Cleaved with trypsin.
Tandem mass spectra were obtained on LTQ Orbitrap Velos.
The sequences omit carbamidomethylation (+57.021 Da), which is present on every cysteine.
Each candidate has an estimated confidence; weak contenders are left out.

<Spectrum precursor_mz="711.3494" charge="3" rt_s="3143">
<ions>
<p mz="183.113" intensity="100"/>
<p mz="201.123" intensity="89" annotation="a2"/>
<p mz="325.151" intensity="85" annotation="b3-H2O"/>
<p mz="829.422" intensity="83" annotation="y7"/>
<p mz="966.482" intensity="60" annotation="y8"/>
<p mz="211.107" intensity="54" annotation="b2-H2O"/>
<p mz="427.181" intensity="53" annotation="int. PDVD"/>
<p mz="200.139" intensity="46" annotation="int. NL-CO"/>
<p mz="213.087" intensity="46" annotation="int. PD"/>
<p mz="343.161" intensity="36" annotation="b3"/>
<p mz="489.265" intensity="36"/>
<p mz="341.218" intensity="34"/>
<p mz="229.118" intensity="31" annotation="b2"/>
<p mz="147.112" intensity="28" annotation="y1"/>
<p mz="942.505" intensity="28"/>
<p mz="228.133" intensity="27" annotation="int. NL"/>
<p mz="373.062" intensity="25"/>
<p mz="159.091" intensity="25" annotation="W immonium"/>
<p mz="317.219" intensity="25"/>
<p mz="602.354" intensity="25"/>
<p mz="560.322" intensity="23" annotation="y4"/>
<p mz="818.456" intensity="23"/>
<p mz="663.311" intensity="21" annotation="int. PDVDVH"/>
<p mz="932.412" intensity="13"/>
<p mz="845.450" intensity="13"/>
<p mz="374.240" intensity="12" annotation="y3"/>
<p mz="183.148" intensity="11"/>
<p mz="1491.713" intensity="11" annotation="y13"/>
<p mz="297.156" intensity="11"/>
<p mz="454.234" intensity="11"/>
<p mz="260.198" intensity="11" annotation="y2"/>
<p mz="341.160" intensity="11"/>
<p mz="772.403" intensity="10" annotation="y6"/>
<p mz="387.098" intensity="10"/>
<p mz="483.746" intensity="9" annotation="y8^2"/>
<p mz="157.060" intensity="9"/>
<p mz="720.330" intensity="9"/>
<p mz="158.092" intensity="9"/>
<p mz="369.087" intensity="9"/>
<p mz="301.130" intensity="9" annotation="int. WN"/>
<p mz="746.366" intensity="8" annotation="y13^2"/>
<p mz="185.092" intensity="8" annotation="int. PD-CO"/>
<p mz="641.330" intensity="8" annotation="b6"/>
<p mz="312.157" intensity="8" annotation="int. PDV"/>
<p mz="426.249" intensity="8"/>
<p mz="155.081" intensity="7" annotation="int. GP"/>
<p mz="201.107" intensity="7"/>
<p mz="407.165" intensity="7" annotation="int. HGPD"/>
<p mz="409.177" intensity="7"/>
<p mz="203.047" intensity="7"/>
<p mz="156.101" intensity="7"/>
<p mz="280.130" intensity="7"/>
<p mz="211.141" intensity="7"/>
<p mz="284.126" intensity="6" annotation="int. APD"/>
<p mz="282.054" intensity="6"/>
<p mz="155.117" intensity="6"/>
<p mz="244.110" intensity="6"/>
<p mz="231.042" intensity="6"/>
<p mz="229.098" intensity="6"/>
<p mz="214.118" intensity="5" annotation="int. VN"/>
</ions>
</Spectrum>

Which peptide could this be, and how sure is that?
EVNLNAPDVDVHGPDWNLK
Match confidence: 99%

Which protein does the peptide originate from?
Neuroblast differentiation-associated protein AHNAK (AHNAK, Q09666), residues 3455 to 3473.

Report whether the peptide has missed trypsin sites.
Zero.